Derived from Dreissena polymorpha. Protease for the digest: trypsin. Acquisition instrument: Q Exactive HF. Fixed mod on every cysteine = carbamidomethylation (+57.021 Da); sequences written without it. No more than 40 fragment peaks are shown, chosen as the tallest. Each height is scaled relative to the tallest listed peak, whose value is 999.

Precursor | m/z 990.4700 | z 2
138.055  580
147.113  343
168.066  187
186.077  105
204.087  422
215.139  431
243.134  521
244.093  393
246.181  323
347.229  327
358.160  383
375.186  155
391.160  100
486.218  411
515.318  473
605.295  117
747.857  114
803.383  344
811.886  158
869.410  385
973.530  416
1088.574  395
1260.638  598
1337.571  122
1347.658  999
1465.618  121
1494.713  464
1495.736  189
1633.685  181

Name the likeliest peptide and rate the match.
LEDQFSGDDSSRQPATVK (0.99)

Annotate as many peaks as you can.
mz,ion
147.113,y1
215.139,a2
243.134,b2
244.093,internal-DQ
246.181,y2
347.229,y3
358.160,b3
391.160,internal-DQF
486.218,b4
515.318,y5
747.857,y14++
803.383,y15-NH3++
811.886,y15++
869.410,y16++
973.530,y9
1088.574,y10
1260.638,y12
1337.571,b12
1347.658,y13
1465.618,b13
1494.713,y14
1633.685,b15

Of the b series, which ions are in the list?
b2, b3, b4, b12, b13 and b15.

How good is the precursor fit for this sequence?
Error +1.1 ppm vs. calculated m/z 990.4689.

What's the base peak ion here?
What appears at m/z 1347.658 is y13, namely the last 13 residues (SGDDSSRQPATVK), charge 1+.

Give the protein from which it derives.
NTR domain-containing protein (DPMN_153652, A0A9D4FQB4), residues 568 to 585.